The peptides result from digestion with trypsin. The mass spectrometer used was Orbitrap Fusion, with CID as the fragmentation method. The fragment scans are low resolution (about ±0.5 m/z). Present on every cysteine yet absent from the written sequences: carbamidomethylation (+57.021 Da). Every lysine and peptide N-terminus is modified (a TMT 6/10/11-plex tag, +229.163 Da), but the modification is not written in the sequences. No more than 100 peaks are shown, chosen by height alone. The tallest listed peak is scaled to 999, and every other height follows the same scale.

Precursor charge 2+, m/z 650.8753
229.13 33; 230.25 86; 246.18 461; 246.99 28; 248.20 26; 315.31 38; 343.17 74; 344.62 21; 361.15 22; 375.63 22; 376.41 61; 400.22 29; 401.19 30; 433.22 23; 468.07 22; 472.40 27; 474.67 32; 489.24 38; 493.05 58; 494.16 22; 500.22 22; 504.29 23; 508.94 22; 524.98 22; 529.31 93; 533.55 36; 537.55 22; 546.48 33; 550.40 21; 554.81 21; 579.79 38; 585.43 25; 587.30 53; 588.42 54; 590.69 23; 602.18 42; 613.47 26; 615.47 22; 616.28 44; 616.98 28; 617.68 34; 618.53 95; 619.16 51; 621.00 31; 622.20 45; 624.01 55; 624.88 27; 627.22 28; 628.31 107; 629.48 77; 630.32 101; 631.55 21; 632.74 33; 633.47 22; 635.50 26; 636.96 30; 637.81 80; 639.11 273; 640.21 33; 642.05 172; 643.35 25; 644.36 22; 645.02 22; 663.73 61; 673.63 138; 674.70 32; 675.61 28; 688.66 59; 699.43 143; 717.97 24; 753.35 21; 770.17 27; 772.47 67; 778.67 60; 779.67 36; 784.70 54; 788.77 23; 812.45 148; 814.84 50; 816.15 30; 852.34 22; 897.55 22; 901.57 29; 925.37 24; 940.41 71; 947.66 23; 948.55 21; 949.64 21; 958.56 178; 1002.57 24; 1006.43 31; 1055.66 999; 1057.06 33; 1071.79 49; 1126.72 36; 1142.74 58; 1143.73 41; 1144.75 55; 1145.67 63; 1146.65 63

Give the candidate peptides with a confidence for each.
LGEVAIQDAR
Posterior probability: 0.99

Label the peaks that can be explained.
[(246.18, "y2"), (315.31, "a1"), (361.15, "y3"), (400.22, "b2"), (489.24, "y4"), (529.31, "b3"), (628.31, "b4"), (642.05, "parent-H2O++"), (673.63, "y6"), (674.70, "y6 isotope"), (699.43, "b5"), (772.47, "y7"), (812.45, "b6"), (901.57, "y8"), (958.56, "y9"), (1055.66, "b8"), (1126.72, "b9")]

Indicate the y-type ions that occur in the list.
y2, y3, y4, y6, y7, y8 and y9.

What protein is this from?
pyruvate, phosphate dikinase (PAPYR_9710, A0ABQ8UCJ7), residues 556 to 565; it is shared, with other genes numbering 1.

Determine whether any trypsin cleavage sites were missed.
The peptide contains none.

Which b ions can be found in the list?
b2, b3, b4, b5, b6, b8 and b9.